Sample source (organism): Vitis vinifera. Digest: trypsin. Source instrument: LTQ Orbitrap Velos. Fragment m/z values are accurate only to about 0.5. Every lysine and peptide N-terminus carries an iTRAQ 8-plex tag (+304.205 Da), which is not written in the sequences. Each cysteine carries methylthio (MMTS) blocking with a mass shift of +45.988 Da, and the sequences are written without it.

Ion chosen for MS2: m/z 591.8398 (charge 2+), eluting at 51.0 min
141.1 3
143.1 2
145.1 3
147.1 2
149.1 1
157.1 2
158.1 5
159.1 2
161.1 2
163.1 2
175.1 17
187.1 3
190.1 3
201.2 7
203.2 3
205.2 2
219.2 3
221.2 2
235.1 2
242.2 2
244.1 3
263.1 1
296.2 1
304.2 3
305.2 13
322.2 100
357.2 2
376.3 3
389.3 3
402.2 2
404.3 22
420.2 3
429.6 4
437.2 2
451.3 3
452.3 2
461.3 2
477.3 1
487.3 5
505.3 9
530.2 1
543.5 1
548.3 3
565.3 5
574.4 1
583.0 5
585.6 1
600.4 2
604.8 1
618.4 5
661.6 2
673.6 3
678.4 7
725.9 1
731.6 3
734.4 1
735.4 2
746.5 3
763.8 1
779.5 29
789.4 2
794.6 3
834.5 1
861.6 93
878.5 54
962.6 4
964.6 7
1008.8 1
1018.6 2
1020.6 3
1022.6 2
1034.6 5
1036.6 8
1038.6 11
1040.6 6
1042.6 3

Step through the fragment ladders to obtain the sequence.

A precursor at m/z 591.8398 with charge 2+ means a neutral mass of 1181.665 Da.

Beginning at water plus a proton (19.018), read the y ions from the C-terminus:
y1 175.1: +156.1 = R
y2 322.2: +147.1 = F
y3 437.2: +115.0 = D
y4 565.3: +128.1 = Q
y5 678.4: +113.1 = L/I
y6 779.5: +101.1 = T
The last y ion falls 403.2 short of MH+, which corresponds to V with the terminal +304.21

The b series goes from the N-terminus, and its starting value is a proton (1.007):
b1 404.3: +403.3 = V with the terminal +304.21
b2 505.3: +101.0 = T
b3 618.4: +113.1 = L/I
b4 746.5: +128.1 = Q
b5 861.6: +115.1 = D
How far from the last b ion to MH+ minus water? 303.1 = a gap that may be F + R, or M(+15.99) + R (this step gives no order)

Peptide match VTIQDFR; calc. mass 1181.671 Da. The masses do not tell L from I, so that choice is not read from the ladders.

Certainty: 98%
Ion assignments: y2 = 322.2, b5 = 861.6, y6 = 779.5, b1 = 404.3, y1 = 175.1, y2-NH3 = 305.2, b2 = 505.3, y5 = 678.4, precursor-H2O 2+ = 583.0, y1-NH3 = 158.1, b3 = 618.4, y4 = 565.3, b2-H2O = 487.3, y3-NH3 = 420.2, a1 = 376.3, y2-H2O = 304.2, y4-NH3 = 548.3, b4 = 746.5, y3 = 437.2, b3-H2O = 600.4